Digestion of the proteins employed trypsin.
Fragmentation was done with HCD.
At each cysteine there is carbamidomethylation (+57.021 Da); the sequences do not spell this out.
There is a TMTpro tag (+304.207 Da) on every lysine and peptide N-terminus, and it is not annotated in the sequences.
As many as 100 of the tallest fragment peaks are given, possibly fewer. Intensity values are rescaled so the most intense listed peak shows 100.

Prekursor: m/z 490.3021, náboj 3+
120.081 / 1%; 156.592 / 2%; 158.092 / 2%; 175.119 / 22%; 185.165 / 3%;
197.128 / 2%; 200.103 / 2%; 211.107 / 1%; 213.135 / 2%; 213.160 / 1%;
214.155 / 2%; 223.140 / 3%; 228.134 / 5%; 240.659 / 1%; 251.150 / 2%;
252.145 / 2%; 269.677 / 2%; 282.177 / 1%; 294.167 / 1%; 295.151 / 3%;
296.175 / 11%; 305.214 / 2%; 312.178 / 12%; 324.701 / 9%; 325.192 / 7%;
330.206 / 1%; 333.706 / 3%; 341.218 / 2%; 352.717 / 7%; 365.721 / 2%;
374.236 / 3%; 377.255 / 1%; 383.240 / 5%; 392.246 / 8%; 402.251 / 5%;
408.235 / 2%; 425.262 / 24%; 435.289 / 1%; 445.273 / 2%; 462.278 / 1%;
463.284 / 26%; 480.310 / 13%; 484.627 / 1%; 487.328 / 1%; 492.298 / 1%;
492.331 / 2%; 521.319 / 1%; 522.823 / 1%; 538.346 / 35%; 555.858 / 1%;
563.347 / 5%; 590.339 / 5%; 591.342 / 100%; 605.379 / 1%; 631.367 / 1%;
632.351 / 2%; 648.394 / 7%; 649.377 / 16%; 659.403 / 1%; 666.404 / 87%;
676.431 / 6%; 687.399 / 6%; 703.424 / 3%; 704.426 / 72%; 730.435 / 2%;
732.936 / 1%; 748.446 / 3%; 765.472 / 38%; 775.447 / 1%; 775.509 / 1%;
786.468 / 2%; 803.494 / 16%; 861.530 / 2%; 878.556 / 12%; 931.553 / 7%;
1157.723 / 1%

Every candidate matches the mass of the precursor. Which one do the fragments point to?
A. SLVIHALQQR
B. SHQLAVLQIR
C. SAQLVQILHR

C, i.e. SAQLVQILHR. b and y ions matched in the spectrum: 2 for A, 3 for B and 19 for C.

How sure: 0.99
Ions assigned: {"b3+": 591.342, "y5+": 666.404, "b4+": 704.426, "y6+": 765.472, "y4+": 538.346, "b2+": 463.284, "y3+": 425.262, "y1+": 175.119, "b5+": 803.494, "y5-NH3+": 649.377, "y2+": 312.178, "y7+": 878.556, "b1+": 392.246, "y5-NH3++": 325.192, "b6+": 931.553, "a4+": 676.431, "b4-NH3+": 687.399, "y6++": 383.240, "a3+": 563.347, "internal VQ": 228.134, "y6-NH3+": 748.446, "y2-NH3+": 295.151, "internal LV-CO": 185.165, "y5++": 333.706, "y7-NH3+": 861.530, "y4++": 269.677, "internal QLV": 341.218, "y3-NH3+": 408.235, "y2++": 156.592, "y1-NH3+": 158.092, "b2-H2O+": 445.273, "internal AQ": 200.103, "tag ion": 305.214, "b5-NH3+": 786.468, "internal LH": 251.150, "y3++": 213.135, "a2+": 435.289, "y4-NH3+": 521.319, "internal LV": 213.160, "b8+": 1157.723, "y2-H2O+": 294.167, "precursor-NH3+++": 484.627}